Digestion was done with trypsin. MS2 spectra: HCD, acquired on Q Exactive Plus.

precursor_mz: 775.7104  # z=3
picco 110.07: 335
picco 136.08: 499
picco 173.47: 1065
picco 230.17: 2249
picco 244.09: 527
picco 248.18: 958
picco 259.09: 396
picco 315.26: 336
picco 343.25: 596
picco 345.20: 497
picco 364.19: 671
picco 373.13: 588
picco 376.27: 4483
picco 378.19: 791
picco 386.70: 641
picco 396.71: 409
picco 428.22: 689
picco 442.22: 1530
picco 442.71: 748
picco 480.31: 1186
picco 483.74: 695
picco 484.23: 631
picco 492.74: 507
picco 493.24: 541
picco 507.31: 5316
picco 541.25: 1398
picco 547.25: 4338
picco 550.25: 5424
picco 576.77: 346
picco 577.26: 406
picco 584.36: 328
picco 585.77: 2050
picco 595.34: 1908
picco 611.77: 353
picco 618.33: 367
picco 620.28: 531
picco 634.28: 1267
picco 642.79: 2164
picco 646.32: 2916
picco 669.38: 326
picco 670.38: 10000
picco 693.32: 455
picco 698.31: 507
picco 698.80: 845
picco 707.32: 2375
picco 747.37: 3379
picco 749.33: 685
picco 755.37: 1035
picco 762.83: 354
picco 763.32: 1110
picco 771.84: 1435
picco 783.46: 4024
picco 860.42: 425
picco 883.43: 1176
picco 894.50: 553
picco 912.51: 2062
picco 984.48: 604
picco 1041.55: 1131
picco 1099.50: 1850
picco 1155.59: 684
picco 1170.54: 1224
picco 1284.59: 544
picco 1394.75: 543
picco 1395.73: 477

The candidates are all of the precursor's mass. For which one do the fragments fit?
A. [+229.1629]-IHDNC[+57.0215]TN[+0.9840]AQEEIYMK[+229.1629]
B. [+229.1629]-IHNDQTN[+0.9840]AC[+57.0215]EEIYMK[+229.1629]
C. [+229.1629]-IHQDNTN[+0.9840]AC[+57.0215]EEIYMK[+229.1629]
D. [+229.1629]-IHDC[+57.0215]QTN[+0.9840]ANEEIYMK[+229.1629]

D = [+229.1629]-IHDC[+57.0215]QTN[+0.9840]ANEEIYMK[+229.1629].

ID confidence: 0.99
Annotation:
| m/z | ion |
|---|---|
| 670.38 | y3 |
| 550.25 | b7^2 |
| 507.31 | y2 |
| 376.27 | y1 |
| 783.46 | y4 |
| 707.32 | b10^2 |
| 230.17 | intact tag |
| 642.79 | b9^2 |
| 912.51 | y5 |
| 585.77 | b8^2 |
| 595.34 | b3 |
| 1099.50 | b7 |
| 442.22 | b5^2 |
| 771.84 | b11^2 |
| 541.25 | b7-H2O^2 |
| 634.28 | b9-NH3^2 |
| 1170.54 | b8 |
| 480.31 | b2 |
| 883.43 | b5 |
| 1041.55 | y6 |
| 763.32 | b11-NH3^2 |
| 755.37 | b4 |
| 698.80 | b10-NH3^2 |
| 378.19 | b4^2 |
| 483.74 | b6-H2O^2 |
| 1155.59 | y7 |
| 484.23 | b6-NH3^2 |
| 984.48 | b6 |
| 343.25 | b1 |
| 373.13 | internal NEE |
| 894.50 | y5-H2O |
| 1284.59 | b9 |
| 493.24 | b6^2 M+1 |
| 244.09 | internal NE |
| 698.31 | b10-H2O^2 |
| 492.74 | b6^2 |
| 136.08 | immonium Y |
| 577.26 | b8-NH3^2 |
| 259.09 | internal EE |
| 762.83 | b11-H2O^2 |
| 576.77 | b8-H2O^2 |
| 315.26 | a1 |
| 110.07 | immonium H |